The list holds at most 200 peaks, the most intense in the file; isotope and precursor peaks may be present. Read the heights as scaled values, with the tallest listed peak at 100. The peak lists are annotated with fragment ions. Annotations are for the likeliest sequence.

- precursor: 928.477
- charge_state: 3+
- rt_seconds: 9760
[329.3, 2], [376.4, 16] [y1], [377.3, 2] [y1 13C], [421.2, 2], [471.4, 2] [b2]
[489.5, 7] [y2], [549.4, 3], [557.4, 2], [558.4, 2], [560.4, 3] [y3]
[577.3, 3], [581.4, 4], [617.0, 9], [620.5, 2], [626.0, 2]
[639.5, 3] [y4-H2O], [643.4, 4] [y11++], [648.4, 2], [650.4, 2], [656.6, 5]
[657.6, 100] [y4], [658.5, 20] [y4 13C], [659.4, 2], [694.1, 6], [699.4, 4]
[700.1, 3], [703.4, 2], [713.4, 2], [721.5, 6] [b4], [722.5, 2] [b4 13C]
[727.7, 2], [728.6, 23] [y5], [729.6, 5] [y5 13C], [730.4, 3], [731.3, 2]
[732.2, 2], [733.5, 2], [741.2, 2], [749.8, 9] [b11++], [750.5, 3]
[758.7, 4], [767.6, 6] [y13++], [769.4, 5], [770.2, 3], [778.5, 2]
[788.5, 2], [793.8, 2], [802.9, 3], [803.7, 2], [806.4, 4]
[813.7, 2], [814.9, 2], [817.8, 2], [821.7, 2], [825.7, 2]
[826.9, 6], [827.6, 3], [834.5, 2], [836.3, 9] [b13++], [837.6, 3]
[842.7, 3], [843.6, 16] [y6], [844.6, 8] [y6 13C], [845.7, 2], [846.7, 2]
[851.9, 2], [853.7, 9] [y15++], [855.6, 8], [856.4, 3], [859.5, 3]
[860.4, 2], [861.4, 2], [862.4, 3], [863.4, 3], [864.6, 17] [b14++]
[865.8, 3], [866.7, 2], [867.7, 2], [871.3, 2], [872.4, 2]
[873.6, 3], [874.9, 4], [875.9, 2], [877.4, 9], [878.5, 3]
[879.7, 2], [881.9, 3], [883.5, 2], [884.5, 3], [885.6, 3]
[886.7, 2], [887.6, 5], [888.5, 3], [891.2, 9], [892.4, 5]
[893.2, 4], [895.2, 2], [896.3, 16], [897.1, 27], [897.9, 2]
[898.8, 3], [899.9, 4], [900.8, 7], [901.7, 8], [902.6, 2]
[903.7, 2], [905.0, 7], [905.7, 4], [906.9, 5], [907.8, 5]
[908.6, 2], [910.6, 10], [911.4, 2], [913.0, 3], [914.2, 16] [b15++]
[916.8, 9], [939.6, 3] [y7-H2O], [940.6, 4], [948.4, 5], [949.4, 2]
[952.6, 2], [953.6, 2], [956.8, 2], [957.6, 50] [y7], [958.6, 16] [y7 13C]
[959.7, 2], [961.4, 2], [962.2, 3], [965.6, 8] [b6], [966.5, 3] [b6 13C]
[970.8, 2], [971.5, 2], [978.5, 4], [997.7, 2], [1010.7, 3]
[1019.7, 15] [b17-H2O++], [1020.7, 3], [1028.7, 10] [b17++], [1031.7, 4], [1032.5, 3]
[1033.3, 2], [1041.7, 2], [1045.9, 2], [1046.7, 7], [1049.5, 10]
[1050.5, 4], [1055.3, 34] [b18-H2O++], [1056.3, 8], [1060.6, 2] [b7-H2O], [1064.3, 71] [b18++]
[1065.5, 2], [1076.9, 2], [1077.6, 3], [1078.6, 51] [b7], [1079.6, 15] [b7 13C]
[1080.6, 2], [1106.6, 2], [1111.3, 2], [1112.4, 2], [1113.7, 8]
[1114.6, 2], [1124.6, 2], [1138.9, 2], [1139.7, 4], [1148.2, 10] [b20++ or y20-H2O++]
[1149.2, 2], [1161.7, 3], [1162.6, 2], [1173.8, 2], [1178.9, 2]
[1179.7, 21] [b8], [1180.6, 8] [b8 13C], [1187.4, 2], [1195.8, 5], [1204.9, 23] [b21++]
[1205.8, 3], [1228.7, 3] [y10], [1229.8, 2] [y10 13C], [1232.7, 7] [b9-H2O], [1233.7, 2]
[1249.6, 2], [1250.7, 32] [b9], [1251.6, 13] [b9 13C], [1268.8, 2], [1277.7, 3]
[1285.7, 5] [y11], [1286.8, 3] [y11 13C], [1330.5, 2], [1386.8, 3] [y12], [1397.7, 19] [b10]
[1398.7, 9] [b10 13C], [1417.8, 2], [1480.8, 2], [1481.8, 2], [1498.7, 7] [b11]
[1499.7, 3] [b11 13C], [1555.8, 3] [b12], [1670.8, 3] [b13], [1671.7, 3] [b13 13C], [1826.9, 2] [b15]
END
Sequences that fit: {"[TMT6plex]-LQSYDEITAM[Oxidation]TGDGVNDAPALK[TMT6plex]": "99%"}
Formula: C114[13C]8H197N27[15N]2O42S
Explained intensity: 60%
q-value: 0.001
Source protein: Sarcoplasmic/endoplasmic reticulum calcium ATPase 1 (Atp2a1, Q8R429)
Residues: 691-712
Species: Mus musculus
Observed mass: 2782.409 Da
Termini: one end was not made by the enzyme
Order not fixed by the main ion series: L1-Q2, S3-Y4, D5-E6

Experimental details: Taxonomy: Mus musculus. Protein digestion was performed with trypsin. The measurements used Orbitrap Fusion Lumos as the mass spectrometer and CID for fragmentation. MS2 resolution: low (0.5 m/z tolerance).